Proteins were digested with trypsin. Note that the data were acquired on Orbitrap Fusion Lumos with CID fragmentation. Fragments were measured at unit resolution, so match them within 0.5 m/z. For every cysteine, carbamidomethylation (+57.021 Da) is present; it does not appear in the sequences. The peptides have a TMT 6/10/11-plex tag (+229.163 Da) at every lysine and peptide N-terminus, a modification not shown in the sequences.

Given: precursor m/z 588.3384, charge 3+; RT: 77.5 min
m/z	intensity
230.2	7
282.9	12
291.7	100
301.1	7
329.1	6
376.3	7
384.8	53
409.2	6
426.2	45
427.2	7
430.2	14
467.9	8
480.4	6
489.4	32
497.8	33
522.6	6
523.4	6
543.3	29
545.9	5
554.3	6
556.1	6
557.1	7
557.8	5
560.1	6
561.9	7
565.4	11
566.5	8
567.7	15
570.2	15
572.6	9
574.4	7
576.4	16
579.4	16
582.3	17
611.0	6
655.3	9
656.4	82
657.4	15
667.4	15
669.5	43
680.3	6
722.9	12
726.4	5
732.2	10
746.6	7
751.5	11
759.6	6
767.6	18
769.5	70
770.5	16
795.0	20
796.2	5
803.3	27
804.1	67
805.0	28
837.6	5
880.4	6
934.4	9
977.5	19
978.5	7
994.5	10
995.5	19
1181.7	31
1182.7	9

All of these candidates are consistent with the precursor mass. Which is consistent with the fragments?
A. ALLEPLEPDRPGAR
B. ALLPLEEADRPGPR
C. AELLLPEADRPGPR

Select C (AELLLPEADRPGPR). b and y ions matched to peaks: 9 for A, 13 for B and 21 for C.

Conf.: 0.99
Peak assignments: y5++ at 291.7; b1 at 301.1; y3 at 329.1; y7++ at 384.8; y4-NH3 at 409.2; y4 at 426.2; y4 isotope at 427.2; b2 at 430.2; y9++ at 497.8; b3 at 543.3; y10++ at 554.3; y5-NH3 at 565.4; y5 at 582.3; y11++ at 611.0; b4 at 656.4; b4 isotope at 657.4; y12++ at 667.4; b10++ at 669.5; y6-NH3 at 680.3; y13-H2O++ at 722.9; y13++ at 732.2; b12++ at 746.6; b5-H2O at 751.5; b5 at 769.5; b5 isotope at 770.5; b13++ at 795.0; y8-NH3 at 880.4; y9-NH3 or b7-H2O at 977.5; y9 at 994.5; b7 at 995.5; b9 at 1181.7; b9 isotope at 1182.7